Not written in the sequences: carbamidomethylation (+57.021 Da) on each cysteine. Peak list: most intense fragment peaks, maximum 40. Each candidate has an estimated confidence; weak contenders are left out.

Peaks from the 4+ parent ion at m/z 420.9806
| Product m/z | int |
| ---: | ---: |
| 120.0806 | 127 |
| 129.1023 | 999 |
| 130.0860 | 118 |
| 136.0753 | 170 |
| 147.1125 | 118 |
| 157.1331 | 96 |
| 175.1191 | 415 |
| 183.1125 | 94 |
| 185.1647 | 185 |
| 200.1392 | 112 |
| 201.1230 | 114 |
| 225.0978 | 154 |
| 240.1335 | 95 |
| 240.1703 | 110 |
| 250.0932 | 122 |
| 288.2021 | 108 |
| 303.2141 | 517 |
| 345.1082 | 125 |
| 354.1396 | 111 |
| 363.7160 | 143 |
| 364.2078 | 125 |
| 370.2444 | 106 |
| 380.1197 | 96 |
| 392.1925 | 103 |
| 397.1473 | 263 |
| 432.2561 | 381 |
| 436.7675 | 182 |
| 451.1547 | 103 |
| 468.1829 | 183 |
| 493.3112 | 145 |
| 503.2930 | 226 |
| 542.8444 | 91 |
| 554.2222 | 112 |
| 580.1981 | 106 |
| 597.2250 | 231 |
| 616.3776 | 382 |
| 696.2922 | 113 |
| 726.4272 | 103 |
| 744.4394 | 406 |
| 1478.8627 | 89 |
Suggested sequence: [+43.0058]-SHEAEVLKQLAEKR 99%
Mods: carbamylation on the N-terminus; Calculated mass: 1679.8955 Da; Matched intensity: 55%; Taxon: Homo sapiens; Measured neutral mass: 1679.893 Da; Residues the ladder does not order: S1-E3
Fragment assignments:
- y1, 175.1191
- b2-H2O, 250.0932
- y2, 303.2141
- y6-H2O^2, 363.7160
- y6-NH3^2, 364.2078
- int(LKQ), 370.2444
- b3, 397.1473
- y3, 432.2561
- y7^2, 436.7675
- b4, 468.1829
- y8^2, 493.3112
- y4, 503.2930
- y9^2, 542.8444
- b5, 597.2250
- y5, 616.3776
- b6, 696.2922
- y6-H2O, 726.4272
- y6, 744.4394

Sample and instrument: Sample organism: Homo sapiens. Sample details: clinical group: histologically normal; time: fetal; material: testis; extract: basic reversed-phase peptide fractionation; method: basic reversed-phase fractionation, LTQ Orbitrap Elite; fraction: 13. Digestion protease: trypsin. Acquired with HCD fragmentation.